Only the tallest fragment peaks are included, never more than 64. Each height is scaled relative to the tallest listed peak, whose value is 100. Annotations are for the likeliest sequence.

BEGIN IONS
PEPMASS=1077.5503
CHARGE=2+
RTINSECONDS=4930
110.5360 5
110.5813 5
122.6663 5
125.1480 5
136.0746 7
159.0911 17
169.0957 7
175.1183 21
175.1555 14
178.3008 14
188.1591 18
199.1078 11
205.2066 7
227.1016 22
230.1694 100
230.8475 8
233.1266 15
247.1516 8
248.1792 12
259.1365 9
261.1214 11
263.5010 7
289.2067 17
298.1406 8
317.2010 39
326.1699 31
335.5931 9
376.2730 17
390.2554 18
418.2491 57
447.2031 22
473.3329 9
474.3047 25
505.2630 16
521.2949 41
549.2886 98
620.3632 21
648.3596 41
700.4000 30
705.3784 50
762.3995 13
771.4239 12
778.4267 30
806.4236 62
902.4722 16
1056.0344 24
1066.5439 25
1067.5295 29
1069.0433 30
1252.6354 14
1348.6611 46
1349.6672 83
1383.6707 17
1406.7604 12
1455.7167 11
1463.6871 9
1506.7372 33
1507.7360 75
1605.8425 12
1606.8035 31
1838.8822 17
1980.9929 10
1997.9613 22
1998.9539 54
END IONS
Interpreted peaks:
- imm Y, 136.0746
- imm W, 159.0911
- int AP, 169.0957
- y1, 175.1183
- int TP, 199.1078
- int PE, 227.1016
- cleaved tag, 230.1694
- int PY-CO, 233.1266
- y2-NH3, 259.1365
- int PY, 261.1214
- a1, 289.2067
- int APE, 298.1406
- b1, 317.2010
- int PEV, 326.1699
- a2, 390.2554
- b2, 418.2491
- int PYW, 447.2031
- y4, 474.3047
- a3, 521.2949
- b3, 549.2886
- a4, 620.3632
- b4, 648.3596
- y6, 700.4000
- b5, 705.3784
- y7, 771.4239
- a6, 778.4267
- b6, 806.4236
- y8, 902.4722
- b8, 1066.5439
- precursor-NH3^2, 1069.0433
- b9, 1252.6354
- y11, 1348.6611
- b10, 1383.6707
- y13, 1506.7372
Candidate: [TMT6plex]-STMVGTPYWMAPEVVTR (prob. 99%)
Monoisotopic mass: 2153.0852 Da
Backbone bonds with an ion: 12 of 16
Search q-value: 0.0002
Order taken from the database: P7-Y8, P12-E13, V14-T16

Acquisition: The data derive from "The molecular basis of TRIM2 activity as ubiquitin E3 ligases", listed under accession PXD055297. The study's record names Homo sapiens and Mus musculus. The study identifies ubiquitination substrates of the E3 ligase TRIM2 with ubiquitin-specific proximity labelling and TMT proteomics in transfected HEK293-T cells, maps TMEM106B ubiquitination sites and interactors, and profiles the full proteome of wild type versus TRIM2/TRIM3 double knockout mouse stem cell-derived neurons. The sample: method: TMT isobaric labelling, high pH reversed-phase fractionation, nanoLC-MS/MS DDA; fraction: fraction 3. Protein cleavage by trypsin. Fragmentation type: HCD.